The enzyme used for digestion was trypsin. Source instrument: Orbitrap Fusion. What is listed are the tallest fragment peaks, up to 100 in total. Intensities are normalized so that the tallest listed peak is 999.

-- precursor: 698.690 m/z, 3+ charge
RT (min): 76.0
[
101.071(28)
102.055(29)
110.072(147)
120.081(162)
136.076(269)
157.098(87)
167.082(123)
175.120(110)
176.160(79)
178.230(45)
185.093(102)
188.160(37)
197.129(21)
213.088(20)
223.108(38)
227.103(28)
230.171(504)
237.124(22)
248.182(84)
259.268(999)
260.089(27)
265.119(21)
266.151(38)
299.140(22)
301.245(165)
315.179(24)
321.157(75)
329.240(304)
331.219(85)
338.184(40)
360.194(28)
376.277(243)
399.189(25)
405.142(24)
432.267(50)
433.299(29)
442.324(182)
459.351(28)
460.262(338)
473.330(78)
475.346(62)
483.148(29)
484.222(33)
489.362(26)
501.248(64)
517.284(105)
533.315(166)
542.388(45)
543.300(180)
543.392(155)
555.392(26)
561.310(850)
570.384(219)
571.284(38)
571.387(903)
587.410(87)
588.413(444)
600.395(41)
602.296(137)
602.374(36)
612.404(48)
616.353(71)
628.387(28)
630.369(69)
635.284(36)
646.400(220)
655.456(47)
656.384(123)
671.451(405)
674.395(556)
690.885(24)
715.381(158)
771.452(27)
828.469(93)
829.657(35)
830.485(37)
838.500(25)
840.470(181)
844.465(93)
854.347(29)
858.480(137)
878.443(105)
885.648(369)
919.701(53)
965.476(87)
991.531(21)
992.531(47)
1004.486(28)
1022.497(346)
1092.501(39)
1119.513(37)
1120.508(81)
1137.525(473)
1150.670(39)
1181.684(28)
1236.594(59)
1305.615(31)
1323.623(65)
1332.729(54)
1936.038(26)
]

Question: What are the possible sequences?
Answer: (tmt)-TETIPSVN(deam)GSYLTYYR
Reliability: firm
Next best: none close

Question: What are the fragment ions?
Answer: b3 561.31; b4 674.40; tag ion 230.17; y9 1137.53; y8 1022.50; b2 460.26; imm. Y 136.08; a4 646.40; b6-H2O 840.47; b3-H2O 543.30; a3 533.32; y5 715.38; y4 602.30; b6 858.48; b4-H2O 656.38; y1 175.12; y6 878.44; y7 965.48; b1 331.22; y9-NH3 1120.51; y2-NH3 321.16; y11 1323.62; y3 501.25; y10 1236.59; a2 432.27; y2 338.18; a6 830.49; y9-H2O 1119.51; y3-NH3 484.22; y11-H2O 1305.62; imm. E 102.06; y8-H2O 1004.49; int(N(deam)GS) 260.09; b5 771.45; int(PSVN(deam)) 399.19

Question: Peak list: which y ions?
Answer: y1, y2, y3, y4, y5, y6, y7, y8, y9, y10 and y11.

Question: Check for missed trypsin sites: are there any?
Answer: It has none.